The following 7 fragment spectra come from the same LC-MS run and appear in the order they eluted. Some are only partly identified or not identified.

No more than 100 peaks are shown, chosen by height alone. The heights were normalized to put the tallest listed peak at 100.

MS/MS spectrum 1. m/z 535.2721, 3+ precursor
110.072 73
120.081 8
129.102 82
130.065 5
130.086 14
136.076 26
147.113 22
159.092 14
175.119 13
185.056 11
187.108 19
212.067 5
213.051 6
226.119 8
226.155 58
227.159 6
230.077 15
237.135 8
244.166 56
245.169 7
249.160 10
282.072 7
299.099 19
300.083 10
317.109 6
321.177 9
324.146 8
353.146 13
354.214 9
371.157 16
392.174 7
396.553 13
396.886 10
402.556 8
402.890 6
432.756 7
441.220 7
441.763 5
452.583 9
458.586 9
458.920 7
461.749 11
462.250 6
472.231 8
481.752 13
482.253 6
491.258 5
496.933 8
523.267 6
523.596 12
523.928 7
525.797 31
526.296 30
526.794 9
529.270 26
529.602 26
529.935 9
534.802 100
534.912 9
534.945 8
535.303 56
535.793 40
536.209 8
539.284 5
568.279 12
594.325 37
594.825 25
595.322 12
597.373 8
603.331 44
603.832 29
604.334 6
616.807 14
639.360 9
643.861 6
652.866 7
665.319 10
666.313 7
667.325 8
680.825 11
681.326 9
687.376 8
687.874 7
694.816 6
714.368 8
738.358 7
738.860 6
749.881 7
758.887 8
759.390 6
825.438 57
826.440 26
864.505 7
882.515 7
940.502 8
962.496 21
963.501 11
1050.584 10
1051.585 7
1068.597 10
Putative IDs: no peptide assigned

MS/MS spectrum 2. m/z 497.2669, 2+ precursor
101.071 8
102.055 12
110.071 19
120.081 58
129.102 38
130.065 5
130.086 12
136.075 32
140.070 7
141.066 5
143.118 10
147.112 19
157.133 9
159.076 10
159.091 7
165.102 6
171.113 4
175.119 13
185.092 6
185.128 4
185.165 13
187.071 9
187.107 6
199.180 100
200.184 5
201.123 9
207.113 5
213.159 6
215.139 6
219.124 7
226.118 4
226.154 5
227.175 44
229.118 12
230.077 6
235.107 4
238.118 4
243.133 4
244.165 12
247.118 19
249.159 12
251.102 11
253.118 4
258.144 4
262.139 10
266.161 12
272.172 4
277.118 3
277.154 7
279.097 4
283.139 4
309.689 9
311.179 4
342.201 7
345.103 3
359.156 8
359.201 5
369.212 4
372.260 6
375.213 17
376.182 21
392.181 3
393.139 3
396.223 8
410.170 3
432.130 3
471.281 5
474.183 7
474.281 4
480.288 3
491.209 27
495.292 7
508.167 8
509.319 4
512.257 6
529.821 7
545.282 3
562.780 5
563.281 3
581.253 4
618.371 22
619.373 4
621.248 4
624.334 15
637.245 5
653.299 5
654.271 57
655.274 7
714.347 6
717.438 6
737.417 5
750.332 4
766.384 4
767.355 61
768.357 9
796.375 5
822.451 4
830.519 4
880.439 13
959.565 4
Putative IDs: {"LLIYDNN[Deamidated]K": "firm, 99%"}
Organism: Homo sapiens
Order taken from the database: none
Labelled peaks: 129.102 y(1)-H2O, 130.086 y(1)-NH3, 136.075 imm Y, 147.112 y(1), 199.180 a(2), 200.184 a(2) isotope, 227.175 b(2), 262.139 y(2), 345.103 int. DNN[Deamidated], 359.156 y(3)-NH3, 376.182 y(3), 392.181 int. IYD, 393.139 int. YDN, 474.183 y(4)-NH3, 491.209 y(4), 508.167 int. YDNN[Deamidated], 637.245 y(5)-NH3, 654.271 y(5), 655.274 y(5) isotope, 750.332 y(6)-NH3, 767.355 y(6), 768.357 y(6) isotope, 880.439 y(7)

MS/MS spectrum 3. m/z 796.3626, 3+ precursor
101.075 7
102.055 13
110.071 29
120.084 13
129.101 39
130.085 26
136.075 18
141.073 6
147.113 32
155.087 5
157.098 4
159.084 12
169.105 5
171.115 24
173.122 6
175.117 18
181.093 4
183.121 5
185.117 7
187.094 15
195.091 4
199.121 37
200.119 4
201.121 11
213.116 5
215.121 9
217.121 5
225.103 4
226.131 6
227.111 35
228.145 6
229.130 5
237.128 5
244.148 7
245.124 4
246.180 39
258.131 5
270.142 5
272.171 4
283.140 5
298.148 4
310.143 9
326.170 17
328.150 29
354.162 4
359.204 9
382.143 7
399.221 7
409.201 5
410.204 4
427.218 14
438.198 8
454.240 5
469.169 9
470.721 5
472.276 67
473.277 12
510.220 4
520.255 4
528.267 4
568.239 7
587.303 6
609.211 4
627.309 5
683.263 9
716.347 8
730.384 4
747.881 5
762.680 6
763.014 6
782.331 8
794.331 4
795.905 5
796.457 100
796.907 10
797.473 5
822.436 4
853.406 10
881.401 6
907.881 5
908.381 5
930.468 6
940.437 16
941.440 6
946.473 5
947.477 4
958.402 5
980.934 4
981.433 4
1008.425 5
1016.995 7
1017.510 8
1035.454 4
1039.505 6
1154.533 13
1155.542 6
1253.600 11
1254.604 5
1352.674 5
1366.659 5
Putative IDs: {"TPEVTC[Glutathione]VVVDVSHEDPEVK": "good, 90%"}
Order taken from the database: P2-E3, C6-V7, P16-E17
Labelled peaks: 102.055 imm E, 110.071 imm H, 129.101 y(1)-H2O, 130.085 y(1)-NH3, 147.113 y(1), 171.115 a(2), 201.121 int. VT, 246.180 y(2), 310.143 b(3)-H2O, 326.170 int. PEV, 328.150 b(3), 399.221 a(4), 427.218 b(4), 469.169 int. SHED, 470.721 y(8)^2, 472.276 y(4), 473.277 y(4) isotope, 520.255 y(9)^2, 528.267 b(5), 587.303 y(5), 627.309 y(11)^2, 716.347 y(6), 762.680 y(18)^3, 763.014 y(18)^3 isotope, 853.406 y(7), 940.437 y(8), 941.440 y(8) isotope, 958.402 b(15)^2, 980.934 y(15)^2, 981.433 y(15)^2 isotope, 1039.505 y(9), 1154.533 y(10), 1155.542 y(10) isotope, 1253.600 y(11), 1254.604 y(11) isotope, 1352.674 y(12)

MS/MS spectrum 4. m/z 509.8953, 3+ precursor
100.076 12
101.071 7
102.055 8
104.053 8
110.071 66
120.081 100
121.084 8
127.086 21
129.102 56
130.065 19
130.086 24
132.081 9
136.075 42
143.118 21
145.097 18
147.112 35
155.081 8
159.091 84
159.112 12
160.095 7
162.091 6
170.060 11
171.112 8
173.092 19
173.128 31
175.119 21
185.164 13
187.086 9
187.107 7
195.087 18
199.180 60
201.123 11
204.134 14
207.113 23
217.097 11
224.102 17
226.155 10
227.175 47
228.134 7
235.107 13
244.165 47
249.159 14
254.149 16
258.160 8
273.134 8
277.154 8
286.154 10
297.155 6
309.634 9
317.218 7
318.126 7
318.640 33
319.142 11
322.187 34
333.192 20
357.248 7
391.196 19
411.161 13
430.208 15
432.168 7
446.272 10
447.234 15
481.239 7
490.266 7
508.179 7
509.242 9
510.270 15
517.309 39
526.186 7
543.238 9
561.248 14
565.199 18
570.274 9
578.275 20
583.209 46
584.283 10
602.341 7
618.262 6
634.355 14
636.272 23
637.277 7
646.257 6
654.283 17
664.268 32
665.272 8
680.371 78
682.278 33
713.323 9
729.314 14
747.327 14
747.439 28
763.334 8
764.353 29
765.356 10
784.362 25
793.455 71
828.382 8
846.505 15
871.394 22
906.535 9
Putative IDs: unidentified

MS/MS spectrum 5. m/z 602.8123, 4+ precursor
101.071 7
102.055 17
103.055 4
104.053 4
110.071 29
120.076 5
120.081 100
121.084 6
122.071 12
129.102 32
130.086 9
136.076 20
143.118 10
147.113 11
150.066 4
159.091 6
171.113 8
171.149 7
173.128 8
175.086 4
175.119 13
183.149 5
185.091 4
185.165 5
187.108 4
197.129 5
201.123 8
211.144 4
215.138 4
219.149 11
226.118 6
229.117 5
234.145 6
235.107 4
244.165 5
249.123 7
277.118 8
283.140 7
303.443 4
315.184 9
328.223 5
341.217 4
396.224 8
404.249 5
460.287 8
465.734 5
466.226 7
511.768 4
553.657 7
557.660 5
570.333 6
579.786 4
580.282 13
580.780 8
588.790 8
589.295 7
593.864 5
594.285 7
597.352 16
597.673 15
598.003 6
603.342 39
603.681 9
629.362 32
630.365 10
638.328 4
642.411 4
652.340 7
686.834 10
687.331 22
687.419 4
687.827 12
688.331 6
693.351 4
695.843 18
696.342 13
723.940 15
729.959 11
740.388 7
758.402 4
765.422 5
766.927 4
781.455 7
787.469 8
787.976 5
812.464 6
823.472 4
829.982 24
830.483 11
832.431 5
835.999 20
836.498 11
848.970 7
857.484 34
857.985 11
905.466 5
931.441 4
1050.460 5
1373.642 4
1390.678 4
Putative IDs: {"QLVHH[Carbamidomethyl]FEIDVDIFEPQGISK": "speculative, 35%", "QLVH[Carbamidomethyl]HFEIDVDIFEPQGISK": "speculative, 35%", "QLVHHFE[Carbamidomethyl]IDVDIFEPQGISK": "speculative, 5%"}
Labelled peaks (first sequence): 101.071 a(1), 102.055 imm E, 110.071 imm H, 120.081 imm F, 121.084 imm F isotope, 129.102 y(1)-H2O, 130.086 y(1)-NH3, 147.113 y(1), 234.145 y(2), 283.140 int. PQG, 315.184 y(6)^2, 341.217 b(3), 396.224 int. PQGI, 404.249 y(4), 465.734 b(7)-H2O^2, 466.226 b(7)-NH3^2, 579.786 b(9)-H2O^2, 580.282 b(9)-NH3^2, 580.780 b(9)-NH3^2 isotope, 588.790 b(9)^2, 589.295 b(9)^2 isotope, 629.362 y(6), 630.365 y(6) isotope, 638.328 b(10)^2, 686.834 b(11)-H2O^2, 687.331 b(11)-NH3^2, 687.827 b(11)-NH3^2 isotope, 688.331 b(11)-NH3^2 2nd isotope, 695.843 b(11)^2, 696.342 b(11)^2 isotope, 740.388 y(7)-H2O, 758.402 y(7), 905.466 y(8), 931.441 b(7)-NH3, 1373.642 b(11)-NH3, 1390.678 b(11)

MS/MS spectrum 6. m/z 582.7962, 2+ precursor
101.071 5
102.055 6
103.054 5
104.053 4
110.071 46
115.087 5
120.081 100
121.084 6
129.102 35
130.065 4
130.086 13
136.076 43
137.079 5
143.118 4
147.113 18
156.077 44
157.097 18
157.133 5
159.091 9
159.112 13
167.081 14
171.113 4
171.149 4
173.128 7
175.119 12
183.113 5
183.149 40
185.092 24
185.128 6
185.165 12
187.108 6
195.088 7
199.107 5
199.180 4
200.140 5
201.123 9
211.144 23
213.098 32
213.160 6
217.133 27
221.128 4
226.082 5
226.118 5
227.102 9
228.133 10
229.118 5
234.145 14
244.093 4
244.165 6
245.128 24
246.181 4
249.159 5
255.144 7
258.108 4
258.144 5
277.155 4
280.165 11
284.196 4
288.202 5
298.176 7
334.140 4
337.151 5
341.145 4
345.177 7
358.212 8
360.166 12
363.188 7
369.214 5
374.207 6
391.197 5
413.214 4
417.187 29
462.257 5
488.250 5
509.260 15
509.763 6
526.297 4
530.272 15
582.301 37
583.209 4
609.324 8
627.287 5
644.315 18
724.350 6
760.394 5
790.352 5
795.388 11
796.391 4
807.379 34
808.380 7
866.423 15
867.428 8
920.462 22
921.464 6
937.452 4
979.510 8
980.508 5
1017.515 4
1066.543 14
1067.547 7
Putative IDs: {"FPLYNLGFGH": "firm, 99%"}
Organism: Homo sapiens
Order taken from the database: none
Labelled peaks: 110.071 imm H, 120.081 imm F, 121.084 imm F isotope, 136.076 imm Y, 137.079 imm Y isotope, 143.118 int. LG-CO, 156.077 y(1), 171.113 int. LG, 183.149 int. PL-CO, 195.088 y(2)-H2O, 200.140 int. NL-CO, 211.144 int. PL, 213.098 y(2), 217.133 a(2), 228.133 int. NL, 245.128 b(2), 249.159 int. LY-CO, 277.155 int. LY, 358.212 b(3), 360.166 y(3), 374.207 int. PLY, 391.197 int. LYN, 417.187 y(4), 488.250 int. PLYN, 509.260 y(9)^2, 509.763 y(9)^2 isotope, 530.272 y(5), 627.287 y(6)-NH3, 644.315 y(6), 790.352 y(7)-NH3, 807.379 y(7), 808.380 y(7) isotope, 920.462 y(8), 921.464 y(8) isotope, 1017.515 y(9)

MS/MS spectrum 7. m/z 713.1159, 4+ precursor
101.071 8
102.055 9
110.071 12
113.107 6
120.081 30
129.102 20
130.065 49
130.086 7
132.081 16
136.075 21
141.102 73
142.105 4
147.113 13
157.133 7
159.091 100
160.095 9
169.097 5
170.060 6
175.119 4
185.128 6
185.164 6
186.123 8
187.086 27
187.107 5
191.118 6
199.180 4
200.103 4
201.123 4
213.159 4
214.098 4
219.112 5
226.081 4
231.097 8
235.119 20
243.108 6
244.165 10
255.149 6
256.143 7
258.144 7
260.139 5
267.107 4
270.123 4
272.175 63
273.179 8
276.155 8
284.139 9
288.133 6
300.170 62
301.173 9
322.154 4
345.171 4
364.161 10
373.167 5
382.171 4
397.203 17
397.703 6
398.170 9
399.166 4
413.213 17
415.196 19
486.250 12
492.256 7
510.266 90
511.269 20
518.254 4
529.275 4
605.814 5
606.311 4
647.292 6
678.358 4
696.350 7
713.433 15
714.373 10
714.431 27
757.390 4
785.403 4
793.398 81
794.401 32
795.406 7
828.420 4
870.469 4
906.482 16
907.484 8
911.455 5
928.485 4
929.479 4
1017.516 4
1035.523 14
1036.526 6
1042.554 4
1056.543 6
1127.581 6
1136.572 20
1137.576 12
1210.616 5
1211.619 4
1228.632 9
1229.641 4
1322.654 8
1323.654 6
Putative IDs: {"LWWLDLK[Carbamidomethyl]SGAQATWTELPWPHEK": "tentative, 60%"}
Labelled peaks: 101.071 imm Q, 102.055 imm E, 110.071 imm H, 129.102 y(1)-H2O, 130.086 y(1)-NH3, 147.113 y(1), 159.091 imm W, 160.095 imm W isotope, 200.103 int. AQ, 231.097 int. TE, 235.119 int. PH, 256.143 int. PW-CO, 258.144 y(2)-H2O, 260.139 int. TW-CO, 267.107 int. HE, 270.123 int. TW-H2O, 272.175 a(2), 273.179 a(2) isotope, 276.155 y(2), 284.139 int. PW, 288.133 int. TW, 300.170 b(2), 301.173 b(2) isotope, 345.171 int. WW-CO, 364.161 int. PHE, 373.167 int. WW, 397.203 y(6)^2, 397.703 y(6)^2 isotope, 413.213 y(3), 415.196 int. WLD, 486.250 b(3), 492.256 y(4)-H2O, 510.266 y(4), 511.269 y(4) isotope, 518.254 int. PWPH, 605.814 b(10)-NH3^2, 606.311 b(10)-NH3^2 isotope, 647.292 int. PWPHE, 678.358 b(11)^2, 696.350 y(5), 793.398 y(6), 794.401 y(6) isotope, 795.406 y(6) 2nd isotope, 906.482 y(7), 907.484 y(7) isotope, 1017.516 y(8)-H2O, 1035.523 y(8), 1036.526 y(8) isotope, 1136.572 y(9), 1137.576 y(9) isotope, 1210.616 b(10)-NH3, 1211.619 b(10)-NH3 isotope, 1322.654 y(10), 1323.654 y(10) isotope

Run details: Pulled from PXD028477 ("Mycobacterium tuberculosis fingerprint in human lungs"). Species listed for the study: Homo sapiens and Mycobacterium tuberculosis H37Rv. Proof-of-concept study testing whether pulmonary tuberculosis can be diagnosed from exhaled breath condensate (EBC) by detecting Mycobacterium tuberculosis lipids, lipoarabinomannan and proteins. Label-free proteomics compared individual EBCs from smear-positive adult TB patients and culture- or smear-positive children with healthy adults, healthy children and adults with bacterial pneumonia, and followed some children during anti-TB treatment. EBC lyophilised; 35 µg protein in 5% SDS, TCEP/chloroacetamide, S-Trap trypsin digestion; nanoLC C18 50 cm, 60 min gradient, Q Exactive HF-X DDA top12 HCD; Mascot search against human and M. tuberculosis H37Rv. Recorded for this sample: material: exhaled breath condensate; extract: total protein, trypsin digest. The protease used was trypsin. Acquired on Q Exactive HF-X.